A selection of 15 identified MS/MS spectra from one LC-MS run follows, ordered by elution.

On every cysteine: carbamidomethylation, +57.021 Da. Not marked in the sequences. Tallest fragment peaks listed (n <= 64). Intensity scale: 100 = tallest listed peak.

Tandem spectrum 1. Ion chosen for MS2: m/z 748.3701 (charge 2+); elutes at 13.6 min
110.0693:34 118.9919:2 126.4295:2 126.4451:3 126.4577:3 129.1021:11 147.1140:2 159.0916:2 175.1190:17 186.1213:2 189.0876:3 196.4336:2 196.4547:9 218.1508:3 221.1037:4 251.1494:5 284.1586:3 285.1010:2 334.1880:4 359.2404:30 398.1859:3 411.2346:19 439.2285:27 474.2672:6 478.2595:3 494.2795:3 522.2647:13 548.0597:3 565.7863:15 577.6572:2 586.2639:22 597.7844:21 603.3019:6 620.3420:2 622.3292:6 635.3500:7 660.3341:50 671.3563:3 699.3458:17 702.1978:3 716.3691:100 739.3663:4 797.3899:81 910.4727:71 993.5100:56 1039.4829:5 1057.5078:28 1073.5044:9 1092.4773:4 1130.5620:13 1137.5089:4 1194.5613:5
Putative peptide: TSLHM(+15.99)IHGEDIAR
Estimated probability: 0.99
Theoretical neutral mass: 1494.7249 Da
Explained intensity: 90%
Protein's organism: Sordaria macrospora
Measured neutral mass: 1494.726 Da
Peak annotations: 110.07 is immonium H, 175.12 is y1+, 189.09 is b2+, 251.15 is internal LH, 284.16 is b3-H2O+, 285.10 is internal HM(+15.99), 359.24 is y3+, 398.19 is internal LHM(+15.99), 411.23 is a4+, 439.23 is b4+, 474.27 is y4+, 522.26 is b5-CH4SO+, 565.79 is y10-CH4SO++, 586.26 is b5+, 597.78 is y10++, 603.30 is y5+, 635.35 is b6-CH4SO+, 660.33 is y6+, 671.36 is a6+, 699.35 is b6+, 716.37 is parent-CH4SO++, 739.37 is parent-H2O++, 797.39 is y7+, 910.47 is y8+, 993.51 is y9-CH4SO+, 1039.48 is y9-H2O+, 1057.51 is y9+, 1073.50 is b10-CH4SO+, 1130.56 is y10-CH4SO+, 1137.51 is b10+, 1194.56 is y10+

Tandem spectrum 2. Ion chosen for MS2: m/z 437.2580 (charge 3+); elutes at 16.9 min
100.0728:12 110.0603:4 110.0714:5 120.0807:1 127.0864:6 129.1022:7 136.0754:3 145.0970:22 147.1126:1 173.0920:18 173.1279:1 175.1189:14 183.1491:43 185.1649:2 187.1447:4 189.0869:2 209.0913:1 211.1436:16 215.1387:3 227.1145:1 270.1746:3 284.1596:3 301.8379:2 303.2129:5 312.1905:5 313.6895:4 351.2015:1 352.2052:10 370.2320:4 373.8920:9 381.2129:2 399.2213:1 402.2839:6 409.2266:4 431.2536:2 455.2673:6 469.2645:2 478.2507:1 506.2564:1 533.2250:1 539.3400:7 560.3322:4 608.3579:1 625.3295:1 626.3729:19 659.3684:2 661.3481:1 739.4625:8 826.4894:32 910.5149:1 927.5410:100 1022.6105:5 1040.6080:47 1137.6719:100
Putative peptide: ATPLTSLSHVKR
Estimated probability: 0.99
Theoretical neutral mass: 1308.7514 Da
Explained intensity: 78%
Protein's organism: Sordaria macrospora
Measured neutral mass: 1308.752 Da
Peak annotations: 110.07 is immonium H, 145.10 is a2+, 173.09 is b2+, 175.12 is y1+, 183.15 is internal PL-CO, 187.14 is internal LT-CO, 189.09 is internal TS, 211.14 is internal PL, 215.14 is internal LT, 270.17 is y4++, 303.21 is y2+, 312.19 is internal TPL, 313.69 is y5++, 370.23 is y6++, 399.22 is internal PLTS, 402.28 is y3+, 431.25 is parent-H2O+++, 455.27 is y8-H2O++, 539.34 is y4+, 560.33 is y10-H2O++, 608.36 is y5-H2O+, 626.37 is y5+, 739.46 is y6+, 826.49 is y7+, 910.51 is y8-NH3+, 927.54 is y8+, 1022.61 is y9-H2O+, 1137.67 is y10+

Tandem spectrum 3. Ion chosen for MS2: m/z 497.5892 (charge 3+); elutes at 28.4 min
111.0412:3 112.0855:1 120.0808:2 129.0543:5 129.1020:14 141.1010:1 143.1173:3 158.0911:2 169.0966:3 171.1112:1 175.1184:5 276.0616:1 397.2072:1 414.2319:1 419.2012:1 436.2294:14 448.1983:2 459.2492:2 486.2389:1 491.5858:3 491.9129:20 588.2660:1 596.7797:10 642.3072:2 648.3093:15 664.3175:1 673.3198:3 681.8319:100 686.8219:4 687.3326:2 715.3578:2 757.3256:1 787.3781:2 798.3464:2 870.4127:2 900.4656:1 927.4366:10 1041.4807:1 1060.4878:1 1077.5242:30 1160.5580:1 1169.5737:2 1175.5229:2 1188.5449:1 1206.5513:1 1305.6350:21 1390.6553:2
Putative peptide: KGLDCLRPDNFR
Estimated probability: 0.99
Theoretical neutral mass: 1489.7460 Da
Explained intensity: 81%
Protein's organism: Sordaria macrospora
Measured neutral mass: 1489.746 Da
Peak annotations: 112.09 is immonium R-NH3, 120.08 is immonium F, 141.10 is b3-H2O++, 143.12 is internal GL-CO, 158.09 is y1-NH3+, 169.10 is b2-NH3+, 171.11 is internal GL, 175.12 is y1+, 397.21 is b4-NH3+, 414.23 is b4+, 419.20 is y3-NH3+, 436.23 is y3+, 459.25 is y7++, 491.59 is parent-H2O+++, 491.91 is parent-NH3+++, 588.27 is y9-NH3++, 596.78 is y9++, 648.31 is y5+, 673.32 is y11-NH3++, 681.83 is y11++, 787.38 is y6-NH3+, 900.47 is y7-NH3+, 1060.49 is y8-NH3+, 1077.52 is y8+, 1169.57 is b10+, 1175.52 is y9-NH3+, 1305.64 is y10+

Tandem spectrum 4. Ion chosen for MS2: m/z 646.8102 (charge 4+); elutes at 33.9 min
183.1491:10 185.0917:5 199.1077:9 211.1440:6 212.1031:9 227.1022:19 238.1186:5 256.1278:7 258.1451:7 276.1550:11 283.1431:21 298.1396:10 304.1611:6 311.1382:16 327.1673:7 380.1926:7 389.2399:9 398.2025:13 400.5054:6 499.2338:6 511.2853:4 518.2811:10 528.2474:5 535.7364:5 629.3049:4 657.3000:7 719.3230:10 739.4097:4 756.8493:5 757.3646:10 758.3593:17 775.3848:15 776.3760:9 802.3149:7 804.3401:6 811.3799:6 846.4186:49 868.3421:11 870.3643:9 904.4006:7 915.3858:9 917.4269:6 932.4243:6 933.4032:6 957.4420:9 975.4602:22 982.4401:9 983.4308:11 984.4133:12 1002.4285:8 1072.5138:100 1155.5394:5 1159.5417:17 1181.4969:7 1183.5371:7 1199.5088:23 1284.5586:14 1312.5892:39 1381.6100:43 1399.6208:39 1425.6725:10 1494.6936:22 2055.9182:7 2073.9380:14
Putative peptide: LPGTAAPAHDDHELSPEAQEEIEK
Estimated probability: 0.99
Theoretical neutral mass: 2583.2089 Da
Explained intensity: 58%
Protein's organism: Sordaria macrospora
Measured neutral mass: 2583.212 Da
Peak annotations: 183.15 is a2+, 185.09 is internal SP, 199.11 is internal PE-CO, 211.14 is b2+, 227.10 is internal PE, 238.12 is internal PGT-H2O, 256.13 is internal PGT, 258.15 is y2-H2O+, 276.16 is y2+, 298.14 is internal PEA, 327.17 is internal PGTA, 380.19 is internal HEL, 389.24 is y3+, 398.20 is internal PGTAA, 511.29 is b6+, 518.28 is y4+, 528.25 is y9-NH3++, 756.85 is b15++, 757.36 is y6-H2O+, 758.36 is y6-NH3+, 775.38 is y6+, 846.42 is y7+, 957.44 is y8-H2O+, 975.46 is y8+, 1072.51 is y9+, 1159.54 is y10+, 1183.54 is b12+, 1312.59 is b13+, 1425.67 is b14+, 1494.69 is b15-H2O+, 2055.92 is y18-H2O+, 2073.94 is y18+

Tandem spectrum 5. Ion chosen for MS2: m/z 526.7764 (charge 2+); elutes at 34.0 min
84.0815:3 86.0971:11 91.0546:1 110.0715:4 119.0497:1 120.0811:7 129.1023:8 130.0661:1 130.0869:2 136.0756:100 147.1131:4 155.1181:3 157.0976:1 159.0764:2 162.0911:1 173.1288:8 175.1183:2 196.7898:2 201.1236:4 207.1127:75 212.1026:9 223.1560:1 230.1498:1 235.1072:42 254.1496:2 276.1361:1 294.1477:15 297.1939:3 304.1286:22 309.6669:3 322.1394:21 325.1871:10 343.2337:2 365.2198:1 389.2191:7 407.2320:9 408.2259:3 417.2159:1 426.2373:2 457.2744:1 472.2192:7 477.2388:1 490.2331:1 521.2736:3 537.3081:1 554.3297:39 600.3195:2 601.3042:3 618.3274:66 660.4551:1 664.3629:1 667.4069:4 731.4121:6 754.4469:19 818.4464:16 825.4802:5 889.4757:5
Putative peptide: YASLPNIM(+15.99)K
Estimated probability: 0.99
Theoretical neutral mass: 1051.5372 Da
Explained intensity: 92%
Protein's organism: Sordaria macrospora
Measured neutral mass: 1051.538 Da
Peak annotations: 84.08 is immonium K-NH3, 86.10 is immonium L/I, 129.10 is y1-H2O+, 130.09 is y1-NH3+, 136.08 is immonium Y, 147.11 is y1+, 159.08 is internal AS, 173.13 is internal SL-CO, 201.12 is internal SL, 207.11 is a2+, 212.10 is internal PN, 230.15 is y2-CH4SO+, 235.11 is b2+, 276.14 is y2-H2O+, 294.15 is y2+, 304.13 is b3-H2O+, 309.67 is y5++, 322.14 is b3+, 325.19 is internal LPN, 343.23 is y3-CH4SO+, 389.22 is y3-H2O+, 407.23 is y3+, 417.22 is b4-H2O+, 457.27 is y4-CH4SO+, 472.22 is internal PNIM(+15.99), 521.27 is y4+, 554.33 is y5-CH4SO+, 601.30 is y5-NH3+, 618.33 is y5+, 731.41 is y6+, 754.45 is y7-CH4SO+, 818.45 is y7+, 825.48 is y8-CH4SO+, 889.48 is y8+

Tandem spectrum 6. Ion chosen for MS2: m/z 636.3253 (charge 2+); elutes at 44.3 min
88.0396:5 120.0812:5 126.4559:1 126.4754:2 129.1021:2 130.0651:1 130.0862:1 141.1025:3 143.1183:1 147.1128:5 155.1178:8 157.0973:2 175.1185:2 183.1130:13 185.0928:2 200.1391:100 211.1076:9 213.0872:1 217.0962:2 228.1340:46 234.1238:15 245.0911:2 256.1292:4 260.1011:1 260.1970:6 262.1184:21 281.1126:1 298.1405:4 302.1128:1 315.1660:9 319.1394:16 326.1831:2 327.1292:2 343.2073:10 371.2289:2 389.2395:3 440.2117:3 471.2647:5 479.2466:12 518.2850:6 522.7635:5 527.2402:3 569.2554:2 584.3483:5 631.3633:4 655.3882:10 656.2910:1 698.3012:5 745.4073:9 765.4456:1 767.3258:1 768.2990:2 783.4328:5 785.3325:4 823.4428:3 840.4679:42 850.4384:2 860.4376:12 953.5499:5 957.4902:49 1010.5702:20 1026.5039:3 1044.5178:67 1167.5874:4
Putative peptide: NISPDNLEELK
Estimated probability: 0.99
Theoretical neutral mass: 1270.6405 Da
Explained intensity: 63%
Protein's organism: Sordaria macrospora
Measured neutral mass: 1270.636 Da
Peak annotations: 88.04 is immonium D, 129.10 is y1-H2O+, 130.09 is y1-NH3+, 147.11 is y1+, 157.10 is internal SP-CO, 185.09 is internal SP, 200.14 is a2+, 211.11 is b2-NH3+, 213.09 is internal PD, 228.13 is b2+, 260.20 is y2+, 298.14 is b3-NH3+, 315.17 is b3+, 327.13 is internal PDN, 371.23 is y3-H2O+, 389.24 is y3+, 440.21 is internal PDNL, 479.25 is y8++, 518.29 is y4+, 522.76 is y9++, 527.24 is b5+, 569.26 is internal PDNLE, 631.36 is y5+, 698.30 is internal PDNLEE, 745.41 is y6+, 860.44 is y7+, 957.49 is y8+, 1026.50 is y9-H2O+, 1044.52 is y9+
Likely co-fragmented peptide: NFGIGQAIQPAR (2+), giving 175.12 is y1+, 262.12 is b2+, 319.14 is b3+, 343.21 is y3+, 471.26 is y4+, 584.35 is y5+, 655.39 is y6+, 840.47 is y8+, 953.55 is y9+, 1010.57 is y10+

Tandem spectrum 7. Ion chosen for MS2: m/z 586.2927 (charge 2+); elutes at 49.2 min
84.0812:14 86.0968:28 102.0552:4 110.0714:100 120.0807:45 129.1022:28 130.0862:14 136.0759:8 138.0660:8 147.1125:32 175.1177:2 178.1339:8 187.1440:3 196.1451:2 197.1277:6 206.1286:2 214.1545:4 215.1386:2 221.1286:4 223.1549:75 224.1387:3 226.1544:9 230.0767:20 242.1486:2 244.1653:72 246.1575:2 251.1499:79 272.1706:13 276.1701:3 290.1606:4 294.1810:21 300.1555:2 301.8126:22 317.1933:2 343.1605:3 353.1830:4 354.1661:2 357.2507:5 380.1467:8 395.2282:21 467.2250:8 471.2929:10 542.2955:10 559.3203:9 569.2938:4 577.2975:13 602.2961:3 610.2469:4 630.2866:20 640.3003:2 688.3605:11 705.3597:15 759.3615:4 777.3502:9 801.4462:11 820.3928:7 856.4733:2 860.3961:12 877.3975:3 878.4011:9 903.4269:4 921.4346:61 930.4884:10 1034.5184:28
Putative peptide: HLTDYFTFK
Estimated probability: 0.99
Theoretical neutral mass: 1170.5710 Da
Explained intensity: 71%
Measured neutral mass: 1170.571 Da
Peak annotations: 84.08 is immonium K-NH3, 86.10 is immonium L/I, 110.07 is immonium H, 120.08 is immonium F, 129.10 is y1-H2O+, 130.09 is y1-NH3+, 136.08 is immonium Y, 147.11 is y1+, 187.14 is internal LT-CO, 197.13 is internal LT-H2O, 215.14 is internal LT, 223.15 is a2+, 251.15 is b2+, 276.17 is y2-H2O+, 294.18 is y2+, 353.18 is y5++, 380.15 is internal TDY, 395.23 is y3+, 467.23 is b4+, 542.30 is y4+, 602.30 is a5+, 630.29 is b5+, 705.36 is y5+, 777.35 is b6+, 820.39 is y6+, 860.40 is b7-H2O+, 878.40 is b7+, 903.43 is y7-H2O+, 921.43 is y7+, 1034.52 is y8+
Likely co-fragmented peptide: QLELELEAAR (2+), giving 175.12 is y1+, 242.15 is b2+, 246.16 is y2+, 317.19 is y3+, 559.32 is y5+, 688.36 is y6+, 801.45 is y7+, 930.49 is y8+

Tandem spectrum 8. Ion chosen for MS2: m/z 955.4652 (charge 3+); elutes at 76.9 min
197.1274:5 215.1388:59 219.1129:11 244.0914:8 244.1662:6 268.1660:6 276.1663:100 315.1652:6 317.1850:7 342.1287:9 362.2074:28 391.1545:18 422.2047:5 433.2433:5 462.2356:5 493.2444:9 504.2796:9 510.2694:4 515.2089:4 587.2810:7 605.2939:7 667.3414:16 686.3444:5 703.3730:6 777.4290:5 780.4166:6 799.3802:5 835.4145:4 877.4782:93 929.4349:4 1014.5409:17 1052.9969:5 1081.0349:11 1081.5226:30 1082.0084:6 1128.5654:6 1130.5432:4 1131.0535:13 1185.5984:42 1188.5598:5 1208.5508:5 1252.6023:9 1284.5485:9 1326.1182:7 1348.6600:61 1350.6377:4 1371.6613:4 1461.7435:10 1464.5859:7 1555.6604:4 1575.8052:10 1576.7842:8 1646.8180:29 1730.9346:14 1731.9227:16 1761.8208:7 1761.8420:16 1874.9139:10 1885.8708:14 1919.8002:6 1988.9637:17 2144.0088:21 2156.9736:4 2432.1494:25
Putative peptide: TLFAGDVGDNLDANIYGNHPIYLDTR
Estimated probability: 0.99
Theoretical neutral mass: 2863.3777 Da
Explained intensity: 70%
Protein's organism: Sordaria macrospora
Measured neutral mass: 2863.374 Da
Peak annotations: 197.13 is b2-H2O+, 215.14 is b2+, 219.11 is internal FA, 244.09 is internal AGD, 276.17 is y2+, 362.21 is b3+, 433.24 is b4+, 462.24 is internal ANIY, 504.28 is y4+, 587.28 is b6-H2O+, 605.29 is b6+, 667.34 is y5+, 686.34 is b7-H2O+, 780.42 is y6+, 877.48 is y7+, 1014.54 is y8+, 1081.03 is y19++, 1128.57 is y9+, 1130.54 is y20++, 1185.60 is y10+, 1348.66 is y11+, 1461.74 is y12+, 1575.81 is y13+, 1646.82 is y14+, 1761.84 is y15+, 1874.91 is y16+, 1988.96 is y17+, 2144.01 is y19-NH3+, 2432.15 is y22+

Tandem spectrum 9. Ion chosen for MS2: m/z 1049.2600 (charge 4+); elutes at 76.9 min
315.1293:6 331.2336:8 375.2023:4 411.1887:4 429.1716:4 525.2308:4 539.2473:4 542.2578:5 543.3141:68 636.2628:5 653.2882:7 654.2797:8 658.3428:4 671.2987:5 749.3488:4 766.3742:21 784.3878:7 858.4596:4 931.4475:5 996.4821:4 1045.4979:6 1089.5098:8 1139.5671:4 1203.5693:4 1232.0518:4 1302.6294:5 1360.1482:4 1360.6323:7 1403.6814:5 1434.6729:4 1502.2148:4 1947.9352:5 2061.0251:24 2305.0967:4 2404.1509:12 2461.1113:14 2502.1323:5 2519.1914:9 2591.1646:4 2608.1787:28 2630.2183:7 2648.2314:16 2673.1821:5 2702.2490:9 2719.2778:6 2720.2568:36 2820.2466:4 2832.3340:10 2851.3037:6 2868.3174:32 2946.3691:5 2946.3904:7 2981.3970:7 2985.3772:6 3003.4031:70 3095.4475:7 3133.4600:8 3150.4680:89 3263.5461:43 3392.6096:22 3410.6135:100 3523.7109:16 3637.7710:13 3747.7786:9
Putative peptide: EIGEQNIFLFGNLAEDVEDIRHNHTYGSHTVDPDLAK
Estimated probability: 0.99
Theoretical neutral mass: 4193.0090 Da
Explained intensity: 77%
Protein's organism: Sordaria macrospora
Measured neutral mass: 4193.011 Da
Peak annotations: 315.13 is internal GEQ, 331.23 is y3+, 375.20 is internal NIF, 411.19 is b4-H2O+, 429.17 is internal GEQN, 539.25 is b5-H2O+, 543.31 is y5+, 653.29 is b6-H2O+, 654.28 is b6-NH3+, 658.34 is y6+, 671.30 is b6+, 766.37 is b7-H2O+, 784.39 is b7+, 858.46 is y8+, 931.45 is b8+, 1139.57 is y11+, 1302.63 is y12+, 1360.15 is y24++, 1403.68 is y13+, 1502.21 is y27++, 1947.94 is y17+, 2061.03 is y18+, 2305.10 is y20+, 2404.15 is y21+, 2502.13 is y22-NH3+, 2519.19 is y22+, 2630.22 is y23-H2O+, 2648.23 is y23+, 2702.25 is y24-NH3+, 2719.28 is y24+, 2832.33 is y25+, 2946.39 is y26+, 2985.38 is y27-H2O+, 3003.40 is y27+, 3095.45 is b27-NH3+, 3133.46 is y28-NH3+, 3150.47 is y28+, 3263.55 is y29+, 3392.61 is y30-H2O+, 3410.61 is y30+, 3523.71 is y31+, 3637.77 is y32+, 3747.78 is y33-H2O+

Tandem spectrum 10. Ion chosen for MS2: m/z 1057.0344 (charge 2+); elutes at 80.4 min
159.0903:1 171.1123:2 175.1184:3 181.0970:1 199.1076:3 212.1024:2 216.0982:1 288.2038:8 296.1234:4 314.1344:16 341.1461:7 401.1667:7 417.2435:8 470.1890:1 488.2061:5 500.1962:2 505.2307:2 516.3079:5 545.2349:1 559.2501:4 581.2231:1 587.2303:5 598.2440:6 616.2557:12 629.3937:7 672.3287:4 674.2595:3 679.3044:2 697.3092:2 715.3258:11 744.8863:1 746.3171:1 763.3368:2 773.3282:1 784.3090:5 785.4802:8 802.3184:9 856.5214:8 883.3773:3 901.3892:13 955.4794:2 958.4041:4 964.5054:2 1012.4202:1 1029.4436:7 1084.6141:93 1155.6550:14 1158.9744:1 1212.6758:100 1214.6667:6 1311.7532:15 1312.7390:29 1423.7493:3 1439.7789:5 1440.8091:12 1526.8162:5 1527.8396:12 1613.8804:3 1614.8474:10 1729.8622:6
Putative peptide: ADPTDSSQVGAPMAGVLVELR
Estimated probability: 0.99
Theoretical neutral mass: 2112.0521 Da
Explained intensity: 73%
Protein's organism: Sordaria macrospora
Measured neutral mass: 2112.054 Da
Peak annotations: 171.11 is internal PT-CO, 175.12 is y1+, 181.10 is internal PT-H2O, 199.11 is internal PT, 216.10 is internal SQ, 288.20 is y2+, 296.12 is internal DPT-H2O, 314.13 is internal DPT, 401.17 is internal PTDS, 417.24 is y3+, 500.20 is b5+, 516.31 is y4+, 587.23 is b6+, 616.26 is internal PTDSSQ, 629.39 is y5+, 674.26 is b7+, 784.31 is b8-H2O+, 785.48 is y7+, 802.32 is b8+, 856.52 is y8+, 883.38 is b9-H2O+, 901.39 is b9+, 955.48 is y19-NH3++, 958.40 is b10+, 1012.42 is b11-NH3+, 1029.44 is b11+, 1084.61 is y10+, 1155.66 is y11+, 1212.68 is y12+, 1311.75 is y13+, 1439.78 is y14+, 1526.82 is y15+, 1613.88 is y16+

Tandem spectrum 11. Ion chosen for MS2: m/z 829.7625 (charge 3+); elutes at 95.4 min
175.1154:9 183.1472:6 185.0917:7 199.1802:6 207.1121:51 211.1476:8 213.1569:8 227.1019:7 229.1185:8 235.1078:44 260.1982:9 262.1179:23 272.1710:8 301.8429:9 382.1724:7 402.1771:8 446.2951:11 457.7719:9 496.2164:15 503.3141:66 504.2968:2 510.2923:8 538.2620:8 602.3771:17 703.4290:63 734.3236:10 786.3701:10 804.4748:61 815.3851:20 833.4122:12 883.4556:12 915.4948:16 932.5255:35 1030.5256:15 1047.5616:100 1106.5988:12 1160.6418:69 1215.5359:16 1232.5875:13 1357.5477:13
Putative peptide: SFFNPGTVSNYLIDQTTVGSVLK
Estimated probability: 0.99
Theoretical neutral mass: 2486.2693 Da
Explained intensity: 75%
Protein's organism: Sordaria macrospora
Measured neutral mass: 2486.266 Da
Peak annotations: 207.11 is a2+, 213.16 is internal VL, 229.12 is internal ID, 235.11 is b2+, 260.20 is y2+, 262.12 is internal FN, 382.17 is b3+, 446.30 is y4+, 457.77 is y9-H2O++, 496.22 is b4+, 503.31 is y5+, 602.38 is y6+, 703.43 is y7+, 804.47 is y8+, 915.49 is y9-NH3+, 932.53 is y9+, 1030.53 is y10-NH3+, 1047.56 is y10+, 1160.64 is y11+

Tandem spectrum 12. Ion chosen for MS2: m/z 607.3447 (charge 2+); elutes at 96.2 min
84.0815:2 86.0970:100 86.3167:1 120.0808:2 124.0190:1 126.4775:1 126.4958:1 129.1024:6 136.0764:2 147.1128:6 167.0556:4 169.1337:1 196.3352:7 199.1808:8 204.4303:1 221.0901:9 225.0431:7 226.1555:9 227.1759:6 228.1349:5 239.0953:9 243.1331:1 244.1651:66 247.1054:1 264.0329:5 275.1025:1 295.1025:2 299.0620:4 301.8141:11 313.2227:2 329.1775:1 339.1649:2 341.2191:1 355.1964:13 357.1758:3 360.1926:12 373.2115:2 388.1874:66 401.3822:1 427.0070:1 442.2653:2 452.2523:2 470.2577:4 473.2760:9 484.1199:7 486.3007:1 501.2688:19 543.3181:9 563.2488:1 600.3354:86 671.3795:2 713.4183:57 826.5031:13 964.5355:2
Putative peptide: (-17.03)-QYLLLGGLEPK
Estimated probability: 0.99
Theoretical neutral mass: 1212.6754 Da
Explained intensity: 85%
Protein's organism: Sordaria macrospora
Measured neutral mass: 1212.675 Da
Peak annotations: 84.08 is immonium K-NH3, 86.10 is immonium L/I, 129.10 is y1-H2O+, 136.08 is immonium Y, 147.11 is y1+, 199.18 is internal LL-CO, 226.16 is y2-H2O+, 227.18 is internal LL, 228.13 is internal LGG, 243.13 is internal LE, 244.17 is y2+, 247.11 is a2+, 275.10 is b2+, 341.22 is internal LLGG, 355.20 is y3-H2O+, 357.18 is internal GGLE, 360.19 is a3+, 373.21 is y3+, 388.19 is b3+, 473.28 is a4+, 501.27 is b4+, 543.32 is y5+, 600.34 is y6+, 671.38 is b6+, 713.42 is y7+, 826.50 is y8+

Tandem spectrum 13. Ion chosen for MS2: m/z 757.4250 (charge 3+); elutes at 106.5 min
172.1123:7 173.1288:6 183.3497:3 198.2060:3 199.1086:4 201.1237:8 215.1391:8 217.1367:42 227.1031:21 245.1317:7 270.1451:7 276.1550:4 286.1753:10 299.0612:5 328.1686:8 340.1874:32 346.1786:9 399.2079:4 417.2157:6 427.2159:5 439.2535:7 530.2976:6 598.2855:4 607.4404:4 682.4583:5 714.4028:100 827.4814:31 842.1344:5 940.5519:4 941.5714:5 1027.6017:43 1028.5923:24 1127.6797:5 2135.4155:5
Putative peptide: MITLAPELSSTVSIIPELVEK
Estimated probability: 0.85
Theoretical neutral mass: 2269.2491 Da
Explained intensity: 79%
Protein's organism: Sordaria macrospora
Measured neutral mass: 2269.253 Da
Peak annotations: 173.13 is internal LS-CO, 199.11 is internal PE-CO, 201.12 is internal LS, 215.14 is internal IT, 217.14 is a2+, 227.10 is internal PE, 245.13 is b2+, 276.16 is y2+, 286.18 is internal TLA, 328.17 is b3-H2O+, 340.19 is internal PEL, 346.18 is b3+, 427.22 is internal PELS, 439.25 is internal PELV, 530.30 is b5+, 714.40 is y6+, 827.48 is y7+, 1027.60 is y9+

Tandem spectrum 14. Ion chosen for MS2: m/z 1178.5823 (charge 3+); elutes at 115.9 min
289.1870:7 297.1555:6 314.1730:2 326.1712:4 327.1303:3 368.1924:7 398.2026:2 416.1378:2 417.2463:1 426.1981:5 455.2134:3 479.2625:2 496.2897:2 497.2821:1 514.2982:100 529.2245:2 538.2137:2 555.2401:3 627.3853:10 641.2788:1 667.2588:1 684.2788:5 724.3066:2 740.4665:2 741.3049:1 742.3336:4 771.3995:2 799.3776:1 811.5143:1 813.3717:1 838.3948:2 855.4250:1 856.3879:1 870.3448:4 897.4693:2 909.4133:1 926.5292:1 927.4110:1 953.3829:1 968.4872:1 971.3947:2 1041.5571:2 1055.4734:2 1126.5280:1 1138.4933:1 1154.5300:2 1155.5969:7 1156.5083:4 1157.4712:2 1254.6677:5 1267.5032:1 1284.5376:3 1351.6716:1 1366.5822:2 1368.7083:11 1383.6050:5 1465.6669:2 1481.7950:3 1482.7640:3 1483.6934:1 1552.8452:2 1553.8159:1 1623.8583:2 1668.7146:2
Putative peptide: DNPVEEGETNAQVVDALEAALNVNDDALIPQAAK
Estimated probability: 0.99
Theoretical neutral mass: 3532.7169 Da
Explained intensity: 83%
Protein's organism: Sordaria macrospora
Measured neutral mass: 3532.725 Da
Peak annotations: 289.19 is y3+, 297.16 is internal PQA, 314.17 is internal VVD, 326.17 is internal PVE, 327.13 is b3+, 368.19 is internal PQAA, 398.20 is a4+, 416.14 is internal NDDA, 417.25 is y4+, 426.20 is b4+, 455.21 is internal PVEE, 514.30 is y5+, 538.21 is b5-NH3+, 555.24 is b5+, 627.39 is y6+, 641.28 is internal PVEEGE, 667.26 is b6-NH3+, 684.28 is b6+, 740.47 is y7+, 741.30 is b7+, 870.34 is b8+, 926.53 is y9+, 953.38 is b9-H2O+, 971.39 is b9+, 1041.56 is y10+, 1155.60 is y11+, 1254.67 is y12+, 1267.50 is b12-NH3+, 1284.54 is b12+, 1351.67 is y13-NH3+, 1366.58 is b13-NH3+, 1368.71 is y13+, 1383.61 is b13+, 1481.80 is y14+, 1552.85 is y15+, 1623.86 is y16+, 1668.71 is b16+

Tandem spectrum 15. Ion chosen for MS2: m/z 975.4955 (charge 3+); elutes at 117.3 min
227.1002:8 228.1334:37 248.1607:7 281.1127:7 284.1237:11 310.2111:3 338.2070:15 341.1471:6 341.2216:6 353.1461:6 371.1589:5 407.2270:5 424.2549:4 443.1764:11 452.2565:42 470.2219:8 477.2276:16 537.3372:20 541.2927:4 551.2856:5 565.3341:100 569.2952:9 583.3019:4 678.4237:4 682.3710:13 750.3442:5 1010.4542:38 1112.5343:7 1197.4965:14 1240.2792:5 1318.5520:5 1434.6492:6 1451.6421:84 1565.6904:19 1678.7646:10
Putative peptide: (-17.03)-QIINILPEGSVVLNPENTPYCIGGDTK
Estimated probability: 0.90
Theoretical neutral mass: 2923.4637 Da
Explained intensity: 81%
Protein's organism: Sordaria macrospora
Measured neutral mass: 2923.465 Da
Peak annotations: 227.10 is internal PE, 228.13 is internal IN, 248.16 is y2+, 284.12 is internal PEG, 310.21 is a3+, 338.21 is b3+, 341.15 is internal NPE, 424.25 is a4+, 452.26 is b4+, 470.22 is internal PEGSV, 477.23 is y5+, 537.34 is a5+, 565.33 is b5+, 569.30 is internal PEGSVV, 678.42 is b6+, 750.34 is y7+, 1010.45 is y9+, 1451.64 is y13+, 1565.69 is y14+, 1678.76 is y15+

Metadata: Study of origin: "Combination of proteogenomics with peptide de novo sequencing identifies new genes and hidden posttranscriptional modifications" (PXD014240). Species sampled: Sordaria macrospora. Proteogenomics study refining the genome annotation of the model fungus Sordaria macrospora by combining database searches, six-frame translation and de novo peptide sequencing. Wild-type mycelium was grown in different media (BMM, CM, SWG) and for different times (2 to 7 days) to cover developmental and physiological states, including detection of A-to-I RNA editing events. Sample details: strain: R19027 (wild type); genotype: wild type; genome: PRJNA391581; material: mycelium; time: 7 days; medium: BMM liquid medium; method: trypsin digestion, pH 8. Proteolysis was carried out with trypsin.